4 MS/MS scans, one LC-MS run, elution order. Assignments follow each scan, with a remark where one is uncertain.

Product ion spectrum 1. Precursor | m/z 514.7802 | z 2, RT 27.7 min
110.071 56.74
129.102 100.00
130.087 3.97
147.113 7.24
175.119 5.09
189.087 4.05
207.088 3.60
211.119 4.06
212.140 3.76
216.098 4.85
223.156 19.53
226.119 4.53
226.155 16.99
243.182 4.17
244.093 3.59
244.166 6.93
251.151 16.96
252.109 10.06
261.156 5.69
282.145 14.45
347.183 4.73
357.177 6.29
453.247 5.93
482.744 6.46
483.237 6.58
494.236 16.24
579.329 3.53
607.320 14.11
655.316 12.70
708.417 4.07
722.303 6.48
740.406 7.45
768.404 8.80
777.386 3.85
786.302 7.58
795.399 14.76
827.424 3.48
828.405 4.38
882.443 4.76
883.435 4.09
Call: ARPDSQINK (fairly high, 90%)
Mass error: +4.7 ppm | Stretches of unproven order: A1-Q6
Marked peaks: y1 = 147.113, y2 = 261.156, b6 = 655.316, b7 = 768.404, b8 = 882.443, y1-18 = 129.102, y1-17 = 130.087, b2-17 = 211.119, a7 = 740.406

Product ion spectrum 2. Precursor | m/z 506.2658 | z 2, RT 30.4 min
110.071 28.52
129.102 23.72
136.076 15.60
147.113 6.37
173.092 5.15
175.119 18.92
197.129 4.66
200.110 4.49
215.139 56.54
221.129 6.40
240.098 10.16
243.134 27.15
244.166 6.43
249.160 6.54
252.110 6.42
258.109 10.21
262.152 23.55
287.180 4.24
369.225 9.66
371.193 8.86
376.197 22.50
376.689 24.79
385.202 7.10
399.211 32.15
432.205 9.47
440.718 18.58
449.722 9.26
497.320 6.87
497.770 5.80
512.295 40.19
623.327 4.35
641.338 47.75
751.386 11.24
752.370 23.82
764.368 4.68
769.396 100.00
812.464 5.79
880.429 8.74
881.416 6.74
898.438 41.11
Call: LEQELHSR (high, 99%)
Mass error: +2.5 ppm | Stretches of unproven order: none
Marked peaks: y1 = 175.119, y2 = 262.152, y3 = 399.211, y4 = 512.295, y5 = 641.338, y6 = 769.396, y6^2+ = 385.202, y7 = 898.438, y7^2+ = 449.722, b2 = 243.134, b3 = 371.193, y5-18 = 623.327, y6-18 = 751.386, y6-17 = 752.370, y6-18^2+ = 376.197, y6-17^2+ = 376.689, y7-18 = 880.429, y7-17 = 881.416, y7-18^2+ = 440.718, a2 = 215.139, internal-EQ-18 = 240.098, internal-EQ = 258.109, immonium H = 110.071

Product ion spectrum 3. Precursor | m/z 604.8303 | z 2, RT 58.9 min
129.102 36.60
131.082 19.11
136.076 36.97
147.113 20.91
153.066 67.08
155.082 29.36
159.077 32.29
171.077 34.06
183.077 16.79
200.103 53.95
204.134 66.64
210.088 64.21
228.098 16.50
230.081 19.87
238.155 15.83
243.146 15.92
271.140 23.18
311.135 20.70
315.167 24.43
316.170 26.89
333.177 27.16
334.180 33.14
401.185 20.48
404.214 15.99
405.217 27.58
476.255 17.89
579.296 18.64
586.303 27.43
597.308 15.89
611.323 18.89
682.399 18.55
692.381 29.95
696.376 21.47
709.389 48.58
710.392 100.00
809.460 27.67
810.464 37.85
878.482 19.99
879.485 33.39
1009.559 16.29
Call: AQSVVDYLVSK (low, 60%)
Marked peaks: y1 = 147.113, y9 = 1009.559, b2 = 200.103, y1-18 = 129.102, b2-17 = 183.077, immonium Y = 136.076

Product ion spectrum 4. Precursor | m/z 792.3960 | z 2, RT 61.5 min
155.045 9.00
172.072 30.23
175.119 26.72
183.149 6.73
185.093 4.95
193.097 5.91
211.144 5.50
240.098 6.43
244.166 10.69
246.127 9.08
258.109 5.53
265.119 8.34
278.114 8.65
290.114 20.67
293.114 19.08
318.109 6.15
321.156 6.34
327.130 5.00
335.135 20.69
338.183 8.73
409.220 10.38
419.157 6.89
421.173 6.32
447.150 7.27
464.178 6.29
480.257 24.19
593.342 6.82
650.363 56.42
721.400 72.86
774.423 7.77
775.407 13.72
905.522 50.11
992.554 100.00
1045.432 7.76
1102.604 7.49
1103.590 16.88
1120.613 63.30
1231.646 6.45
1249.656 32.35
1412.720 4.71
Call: GNYEQSLAAGIAAYR (high, 99%)
Mass error: +2.2 ppm | Stretches of unproven order: G1-N2, L7-A8
Marked peaks: y1 = 175.119, y2 = 338.183, y3 = 409.220, y4 = 480.257, y5 = 593.342, y6 = 650.363, y7 = 721.400, y9 = 905.522, y10 = 992.554, y11 = 1120.613, y12 = 1249.656, y13 = 1412.720, b2 = 172.072, b3 = 335.135, b4 = 464.178, y2-17 = 321.156, y8-17 = 775.407, y11-18 = 1102.604, y11-17 = 1103.590, y12-18 = 1231.646, b2-17 = 155.045, b3-17 = 318.109, b4-17 = 447.150, internal-EQ-18 = 240.098, internal-EQ = 258.109, internal-YE-28 = 265.119, internal-NY = 278.114, internal-YE = 293.114, internal-YEQ = 421.173

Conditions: The proteins underwent trypsin digestion. The measurements used Orbitrap Exploris 480 as the mass spectrometer and HCD for fragmentation.